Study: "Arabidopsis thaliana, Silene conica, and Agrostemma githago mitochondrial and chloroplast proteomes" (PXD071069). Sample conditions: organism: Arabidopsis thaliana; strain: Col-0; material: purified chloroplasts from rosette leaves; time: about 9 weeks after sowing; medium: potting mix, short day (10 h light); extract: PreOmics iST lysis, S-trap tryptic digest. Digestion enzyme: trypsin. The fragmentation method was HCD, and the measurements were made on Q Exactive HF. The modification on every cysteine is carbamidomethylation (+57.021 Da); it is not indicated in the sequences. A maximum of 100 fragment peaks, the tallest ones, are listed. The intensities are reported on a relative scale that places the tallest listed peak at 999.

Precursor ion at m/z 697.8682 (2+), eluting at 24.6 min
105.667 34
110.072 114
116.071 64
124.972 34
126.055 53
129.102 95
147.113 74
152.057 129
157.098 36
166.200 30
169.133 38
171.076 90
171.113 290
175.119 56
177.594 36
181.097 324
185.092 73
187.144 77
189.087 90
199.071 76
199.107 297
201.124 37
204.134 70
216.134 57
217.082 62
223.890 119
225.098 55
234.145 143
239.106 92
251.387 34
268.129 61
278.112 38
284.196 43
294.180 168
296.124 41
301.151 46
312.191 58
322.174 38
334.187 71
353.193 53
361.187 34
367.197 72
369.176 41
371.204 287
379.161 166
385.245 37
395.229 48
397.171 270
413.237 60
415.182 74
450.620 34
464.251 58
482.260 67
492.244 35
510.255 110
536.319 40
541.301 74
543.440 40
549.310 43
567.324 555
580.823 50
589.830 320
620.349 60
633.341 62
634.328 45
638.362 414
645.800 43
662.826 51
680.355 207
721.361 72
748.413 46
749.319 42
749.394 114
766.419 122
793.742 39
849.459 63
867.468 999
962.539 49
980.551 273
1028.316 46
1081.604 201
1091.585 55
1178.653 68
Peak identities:
147.11: y_1
234.15: y_2
371.20: y_3
567.32: y_5
638.36: y_6
766.42: y_7
867.47: y_8
980.55: y_9
1081.60: y_10
541.30: y_10 2+
1178.65: y_11
589.83: y_11 2+
633.34: y_12 2+
217.08: b_2
415.18: b_4
129.10: y_1-H2O
216.13: y_2-H2O
353.19: y_3-H2O
549.31: y_5-H2O
620.35: y_6-H2O
748.41: y_7-H2O
749.39: y_7-NH3
849.46: y_8-H2O
962.54: y_9-H2O
580.82: y_11-H2O 2+
199.07: b_2-H2O
296.12: b_3-H2O
397.17: b_4-H2O
510.26: b_5-H2O
189.09: a_2
157.10: SP-CO internal
171.11: PT-CO internal
181.10: PT-H2O internal
185.09: SP internal
199.11: PT internal
225.10: HS internal
294.18: PTI-H2O internal
301.15: TQA internal
312.19: PTI internal
334.19: PVH internal
413.24: PTIT internal
110.07: immonium H
Proposed peptide: ESPTITQAPVHSK 0.99
Mods: none
Mass error: +1.2 ppm
Share of listed intensity explained: 73%
Bonds covered: 11 of 12
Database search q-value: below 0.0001